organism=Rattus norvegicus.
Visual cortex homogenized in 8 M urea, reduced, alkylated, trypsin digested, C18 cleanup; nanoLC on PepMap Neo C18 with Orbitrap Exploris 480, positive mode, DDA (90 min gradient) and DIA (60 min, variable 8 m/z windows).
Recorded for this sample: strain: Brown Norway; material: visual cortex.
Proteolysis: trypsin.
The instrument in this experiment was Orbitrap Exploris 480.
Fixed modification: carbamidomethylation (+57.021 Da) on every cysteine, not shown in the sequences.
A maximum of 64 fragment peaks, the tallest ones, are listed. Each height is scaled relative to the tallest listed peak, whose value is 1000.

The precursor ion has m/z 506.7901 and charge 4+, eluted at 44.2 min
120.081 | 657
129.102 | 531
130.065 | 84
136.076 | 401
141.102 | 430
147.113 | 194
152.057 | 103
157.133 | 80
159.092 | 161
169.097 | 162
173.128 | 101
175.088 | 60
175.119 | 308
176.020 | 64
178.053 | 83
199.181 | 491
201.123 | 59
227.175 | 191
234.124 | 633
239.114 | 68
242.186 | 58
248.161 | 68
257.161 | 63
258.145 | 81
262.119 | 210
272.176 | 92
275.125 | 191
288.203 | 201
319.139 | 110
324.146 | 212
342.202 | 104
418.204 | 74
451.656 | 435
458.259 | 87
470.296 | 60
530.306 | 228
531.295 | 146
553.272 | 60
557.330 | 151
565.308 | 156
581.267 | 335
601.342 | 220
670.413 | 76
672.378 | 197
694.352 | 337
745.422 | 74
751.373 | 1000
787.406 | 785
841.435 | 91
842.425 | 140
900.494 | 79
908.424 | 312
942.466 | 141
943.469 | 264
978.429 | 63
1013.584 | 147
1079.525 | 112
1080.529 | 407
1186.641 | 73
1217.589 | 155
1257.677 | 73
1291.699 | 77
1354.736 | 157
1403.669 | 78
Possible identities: {"TVKEVLPALEGNKEQIQK": "strong"}
Chemical formula: C89H154N24O29 | Explained intensity: 13% | Source protein: Prefoldin subunit 2 (Pfdn2, B0BN18) | Residues: 82-99 | Organism: Rattus norvegicus | Residues whose order the peaks leave open: T1-V2, K3-E4, L9-Q17
Marked peaks:
| m/z | ion |
|---|---|
| 129.102 | y1-H2O |
| 147.113 | y1 |
| 173.128 | a2 |
| 201.123 | b2 |
| 257.161 | y2-H2O |
| 258.145 | y2-NH3 |
| 458.259 | b4 |
| 557.330 | b5 |
| 670.413 | b6 |
| 1186.641 | y10 |
| 1257.677 | y11 |
| 1354.736 | y12 |
Looks chimeric with: NFGLYNER (2+), giving y1 175.119, b2 262.119, b3 319.139, y3 418.204, y4 581.267, y5 694.352, y6 751.373